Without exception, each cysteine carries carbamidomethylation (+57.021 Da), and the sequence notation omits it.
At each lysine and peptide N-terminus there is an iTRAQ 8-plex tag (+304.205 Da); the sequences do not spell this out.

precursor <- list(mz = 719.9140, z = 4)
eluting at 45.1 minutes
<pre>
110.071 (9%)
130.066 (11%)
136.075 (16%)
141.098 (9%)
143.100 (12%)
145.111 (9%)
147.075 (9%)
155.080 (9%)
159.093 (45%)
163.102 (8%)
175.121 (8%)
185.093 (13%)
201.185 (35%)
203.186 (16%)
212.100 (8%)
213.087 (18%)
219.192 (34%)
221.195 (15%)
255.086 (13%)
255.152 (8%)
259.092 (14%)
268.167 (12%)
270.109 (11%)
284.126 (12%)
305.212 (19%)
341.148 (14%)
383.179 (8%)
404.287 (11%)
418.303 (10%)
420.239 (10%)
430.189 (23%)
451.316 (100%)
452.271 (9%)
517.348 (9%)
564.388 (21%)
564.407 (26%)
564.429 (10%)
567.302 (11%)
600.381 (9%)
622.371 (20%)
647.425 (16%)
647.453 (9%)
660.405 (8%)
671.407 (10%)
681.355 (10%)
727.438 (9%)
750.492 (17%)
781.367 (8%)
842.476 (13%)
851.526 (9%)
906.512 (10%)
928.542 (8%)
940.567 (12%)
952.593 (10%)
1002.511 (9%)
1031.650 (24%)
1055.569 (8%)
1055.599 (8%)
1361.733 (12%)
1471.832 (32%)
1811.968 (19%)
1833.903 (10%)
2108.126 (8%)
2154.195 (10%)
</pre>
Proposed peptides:
1. FFKPN[Deamidated]VEPDQLTTWLK 0.95
Modified residues: deamidation on N5; Molecular formula: C115[13C]21H210N29[15N]3O35; Calculated mass: 2875.6252 Da; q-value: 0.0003; Source protein: Protein disulfide-isomerase (Ahy_A07g033739, A0A445C9Y8); Species: Arachis hypogaea
Peak identities: 159.093 -> Imm-W, 305.212 -> intact tag, 341.148 -> int. PDQ, 451.316 -> y1+, 564.407 -> y2+, 622.371 -> b5++, 750.492 -> y3+, 842.476 -> b9++, 851.526 -> y4+, 952.593 -> y5+, 1031.650 -> b3+, 1055.569 -> b13-NH3++, 1471.832 -> b7+, 1811.968 -> b10+

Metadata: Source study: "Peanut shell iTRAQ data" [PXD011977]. Sample: Arachis hypogaea. Conditions of this sample: run type: fraction series; material: shell; extract: high-pH reversed-phase peptide fraction; itraq channels: mixed treatment conditions. Protein cleavage by trypsin. Instrument: TripleTOF 5600.